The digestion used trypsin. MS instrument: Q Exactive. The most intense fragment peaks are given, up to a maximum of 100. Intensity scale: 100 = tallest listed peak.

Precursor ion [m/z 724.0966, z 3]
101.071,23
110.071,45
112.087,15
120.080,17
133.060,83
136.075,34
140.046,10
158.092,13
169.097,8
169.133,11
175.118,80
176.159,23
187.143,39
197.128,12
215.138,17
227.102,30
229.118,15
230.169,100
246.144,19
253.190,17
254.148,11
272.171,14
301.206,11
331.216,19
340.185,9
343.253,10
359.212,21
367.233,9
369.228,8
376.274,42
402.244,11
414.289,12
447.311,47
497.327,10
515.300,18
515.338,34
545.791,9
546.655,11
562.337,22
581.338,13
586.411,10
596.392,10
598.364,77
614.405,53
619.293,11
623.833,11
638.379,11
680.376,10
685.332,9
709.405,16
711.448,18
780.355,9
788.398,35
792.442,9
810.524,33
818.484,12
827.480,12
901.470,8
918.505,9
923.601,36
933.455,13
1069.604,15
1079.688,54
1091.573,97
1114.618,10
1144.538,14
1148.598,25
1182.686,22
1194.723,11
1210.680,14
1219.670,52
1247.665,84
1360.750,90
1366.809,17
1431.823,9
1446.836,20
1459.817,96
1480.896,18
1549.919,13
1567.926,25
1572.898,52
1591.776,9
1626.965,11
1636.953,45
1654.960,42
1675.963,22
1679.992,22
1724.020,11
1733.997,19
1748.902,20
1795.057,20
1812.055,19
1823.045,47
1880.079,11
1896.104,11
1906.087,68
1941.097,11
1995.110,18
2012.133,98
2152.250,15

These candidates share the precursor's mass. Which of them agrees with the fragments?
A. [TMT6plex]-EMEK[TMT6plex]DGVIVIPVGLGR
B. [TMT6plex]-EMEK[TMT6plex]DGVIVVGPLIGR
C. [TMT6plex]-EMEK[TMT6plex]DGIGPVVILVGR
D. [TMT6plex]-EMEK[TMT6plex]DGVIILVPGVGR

A fits best. Series b and y, matched ions: 17 for A, 14 for B, 8 for C and 12 for D.

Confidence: very strong, 99%
Peak labels: y1 at 175.118, y4 at 402.244, y6 at 598.364, y7 at 711.448, y8 at 810.524, y9 at 923.601, y11 at 1079.688, y12 at 1194.723, y15 at 1812.055, b1 at 359.212, b3 at 619.293, b5 at 1091.573, b6 at 1148.598, b7 at 1247.665, b8 at 1360.750, b9 at 1459.817, b10 at 1572.898, y1-NH3 at 158.092, y6-NH3 at 581.338, a1 at 331.216, a7 at 1219.670, a9 at 1431.823, internal-PVG at 254.148, internal-IPVG at 367.233, imm(R-NH3) at 112.087, cleaved tag at 230.169